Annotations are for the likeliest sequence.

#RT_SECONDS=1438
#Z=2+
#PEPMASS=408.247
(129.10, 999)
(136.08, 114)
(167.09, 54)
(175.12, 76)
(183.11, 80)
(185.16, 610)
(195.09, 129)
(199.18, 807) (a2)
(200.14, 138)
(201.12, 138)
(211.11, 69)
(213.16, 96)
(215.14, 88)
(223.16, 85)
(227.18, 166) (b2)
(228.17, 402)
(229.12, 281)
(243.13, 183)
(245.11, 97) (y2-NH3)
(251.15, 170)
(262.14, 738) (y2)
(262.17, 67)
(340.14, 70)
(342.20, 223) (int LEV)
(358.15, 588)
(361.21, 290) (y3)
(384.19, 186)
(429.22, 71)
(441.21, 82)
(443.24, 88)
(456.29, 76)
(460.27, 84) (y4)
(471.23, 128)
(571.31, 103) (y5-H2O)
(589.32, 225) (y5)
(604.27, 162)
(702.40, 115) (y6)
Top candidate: ILEVVKD
Reliability: 0.99
PTMs: none | Elemental formula: C37H66N8O12 | Monoisotopic mass: 814.4800 Da | From protein: Cytochrome c oxidase subunit 5A, mitochondrial (Cox5a, P12787) | Location: 104-110 | Organism: Mus musculus

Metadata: Source organism: Mus musculus. The sample: material: kidney mitochondrial membranes; genotype: Ndufs4 knockout (-/-); health: Leigh syndrome model; time: age 4-5 weeks. The digest was prepared with trypsin. MS2 spectra: HCD, acquired on Q Exactive HF.